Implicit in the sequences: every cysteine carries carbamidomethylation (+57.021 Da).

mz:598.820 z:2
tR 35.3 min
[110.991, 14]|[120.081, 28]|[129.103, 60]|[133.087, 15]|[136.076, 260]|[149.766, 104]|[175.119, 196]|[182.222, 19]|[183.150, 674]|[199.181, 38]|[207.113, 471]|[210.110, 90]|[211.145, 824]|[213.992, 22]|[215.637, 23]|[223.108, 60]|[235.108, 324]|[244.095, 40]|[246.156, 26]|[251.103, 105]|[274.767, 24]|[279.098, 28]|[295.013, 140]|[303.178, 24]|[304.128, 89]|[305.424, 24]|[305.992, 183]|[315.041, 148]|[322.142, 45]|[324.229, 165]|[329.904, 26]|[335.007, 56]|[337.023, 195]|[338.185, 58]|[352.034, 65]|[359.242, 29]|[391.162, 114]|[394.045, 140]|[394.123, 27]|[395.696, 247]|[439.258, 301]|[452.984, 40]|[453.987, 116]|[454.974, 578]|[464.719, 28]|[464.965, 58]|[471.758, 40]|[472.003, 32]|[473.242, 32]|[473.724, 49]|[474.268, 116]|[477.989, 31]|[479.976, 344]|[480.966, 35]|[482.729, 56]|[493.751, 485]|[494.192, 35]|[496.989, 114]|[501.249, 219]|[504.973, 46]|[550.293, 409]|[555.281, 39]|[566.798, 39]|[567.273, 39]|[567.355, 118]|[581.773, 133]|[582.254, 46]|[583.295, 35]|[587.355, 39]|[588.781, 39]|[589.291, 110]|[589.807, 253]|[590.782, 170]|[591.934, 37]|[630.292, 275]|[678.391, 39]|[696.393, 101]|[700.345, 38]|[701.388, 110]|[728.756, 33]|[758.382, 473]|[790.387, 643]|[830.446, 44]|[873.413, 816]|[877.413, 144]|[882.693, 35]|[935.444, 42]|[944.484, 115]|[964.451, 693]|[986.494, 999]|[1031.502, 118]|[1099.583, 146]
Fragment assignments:
- 986.494: y7
- 211.145: b2
- 873.413: y6
- 183.150: a2
- 493.751: y7(2+)
- 758.382: y5
- 550.293: y8(2+)
- 439.258: b4
- 630.292: y4
- 136.076: immonium Y
- 589.807: precursor-H2O(2+)
- 501.249: y3
- 175.119: y1
- 324.229: b3
- 1099.583: y8
- 567.355: b5
- 696.393: b6
- 338.185: y2
- 678.391: b6-H2O
Possible sequences:
1) PLIDKEYYR: near certain, 99%
Molecular formula: C56H85N13O16; Explained intensity: 47%; Taxon: Homo sapiens; Neutral mass: 1195.625 Da

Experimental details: Sample species: Homo sapiens. For these spectra the fragmentation method was HCD.